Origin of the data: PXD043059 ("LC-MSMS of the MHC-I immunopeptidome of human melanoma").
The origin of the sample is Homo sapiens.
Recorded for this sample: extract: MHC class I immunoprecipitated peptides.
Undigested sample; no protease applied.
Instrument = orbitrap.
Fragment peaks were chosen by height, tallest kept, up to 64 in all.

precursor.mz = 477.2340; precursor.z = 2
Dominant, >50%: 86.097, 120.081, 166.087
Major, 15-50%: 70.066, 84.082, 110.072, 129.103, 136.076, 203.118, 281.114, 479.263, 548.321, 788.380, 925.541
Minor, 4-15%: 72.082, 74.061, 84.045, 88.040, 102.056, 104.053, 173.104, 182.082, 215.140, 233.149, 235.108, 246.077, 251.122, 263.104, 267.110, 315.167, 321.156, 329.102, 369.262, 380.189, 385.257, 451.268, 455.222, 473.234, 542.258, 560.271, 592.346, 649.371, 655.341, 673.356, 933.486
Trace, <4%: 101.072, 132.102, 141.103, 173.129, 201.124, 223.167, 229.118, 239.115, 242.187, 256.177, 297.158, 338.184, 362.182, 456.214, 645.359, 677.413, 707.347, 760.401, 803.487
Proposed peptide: KADGTSLDF (confident, 99%)
PTMs: none; Formula: C41H64N10O16; Theoretical neutral mass: 952.4502 Da; Mass error: +3.4 ppm; Bond coverage: 5 of 8; Organism: Homo sapiens
What each peak is: 166.087 (y1+); 281.114 (y2+); 315.167 (b3+); 473.234 (b5+); 560.271 (b6+); 673.356 (b7+); 788.380 (b8+); 263.104 (y2-H2O+); 297.158 (b3-H2O+); 455.222 (b5-H2O+); 456.214 (b5-NH3+); 542.258 (b6-H2O+); 655.341 (b7-H2O+); 645.359 (a7+); 74.061 (imm(T)); 84.082 (imm(K-NH3)); 86.097 (imm(L/I)); 88.040 (imm(D)); 120.081 (imm(F))